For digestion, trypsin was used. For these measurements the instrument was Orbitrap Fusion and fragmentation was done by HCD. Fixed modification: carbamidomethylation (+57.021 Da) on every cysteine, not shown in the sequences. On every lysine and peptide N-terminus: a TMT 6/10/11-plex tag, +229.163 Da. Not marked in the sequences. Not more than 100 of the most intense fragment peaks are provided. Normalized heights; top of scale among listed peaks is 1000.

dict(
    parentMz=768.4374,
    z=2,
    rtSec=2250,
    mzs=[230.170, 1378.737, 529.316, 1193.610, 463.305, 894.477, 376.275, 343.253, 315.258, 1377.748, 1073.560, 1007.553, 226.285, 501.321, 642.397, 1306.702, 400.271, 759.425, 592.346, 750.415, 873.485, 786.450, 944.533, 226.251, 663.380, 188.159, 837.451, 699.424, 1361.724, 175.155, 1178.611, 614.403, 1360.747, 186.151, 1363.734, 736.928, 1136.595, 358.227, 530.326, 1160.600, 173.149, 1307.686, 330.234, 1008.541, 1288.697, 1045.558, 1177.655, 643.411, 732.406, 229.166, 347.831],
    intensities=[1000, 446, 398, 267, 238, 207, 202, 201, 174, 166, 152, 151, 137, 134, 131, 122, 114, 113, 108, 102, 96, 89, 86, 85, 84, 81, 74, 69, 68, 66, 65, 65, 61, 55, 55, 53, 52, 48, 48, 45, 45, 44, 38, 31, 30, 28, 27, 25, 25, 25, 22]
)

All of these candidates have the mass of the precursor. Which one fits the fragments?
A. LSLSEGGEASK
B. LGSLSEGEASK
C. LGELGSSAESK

It is C, LGELGSSAESK. How many b and y ions does each candidate match? 8 for A, 10 for B and 20 for C.

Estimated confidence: 99%
Peak identities: 230.170 whole tag; 529.316 b3; 1193.610 y10; 463.305 y2; 894.477 y7; 376.275 y1; 343.253 b1; 315.258 a1; 1073.560 b9; 1007.553 y8; 501.321 a3; 642.397 b4; 400.271 b2; 759.425 parent-H2O^2+; 592.346 y3; 750.415 y5; 873.485 b7; 786.450 b6; 944.533 b8; 663.380 y4; 837.451 y6; 699.424 b5; 614.403 a4; 1136.595 y9; 1160.600 b10; 732.406 y5-H2O